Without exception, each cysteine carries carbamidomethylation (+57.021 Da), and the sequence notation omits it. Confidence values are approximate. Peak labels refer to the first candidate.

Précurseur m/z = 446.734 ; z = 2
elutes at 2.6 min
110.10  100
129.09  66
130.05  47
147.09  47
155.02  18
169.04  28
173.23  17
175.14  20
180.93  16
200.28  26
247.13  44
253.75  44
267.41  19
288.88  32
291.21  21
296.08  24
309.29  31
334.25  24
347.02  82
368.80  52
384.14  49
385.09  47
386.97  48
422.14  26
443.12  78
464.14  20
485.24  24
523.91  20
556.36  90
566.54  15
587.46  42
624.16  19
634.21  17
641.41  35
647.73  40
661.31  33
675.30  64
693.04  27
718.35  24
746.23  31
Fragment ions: [(175.14, "y1"), (347.02, "y3 or b3"), (693.04, "y6"), (718.35, "b7")]
ID: QAFQATAR - 45%
Measured neutral mass: 891.453 Da

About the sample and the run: Spectral libraries for DIA and PRM assays of viral proteins were also generated. Cell lysates digested, fractionated, analysed by LC-MS/MS on an Orbitrap Fusion Lumos. Protein cleavage by trypsin. Measured on Orbitrap Fusion Lumos. Fragment tolerance: 0.5 m/z.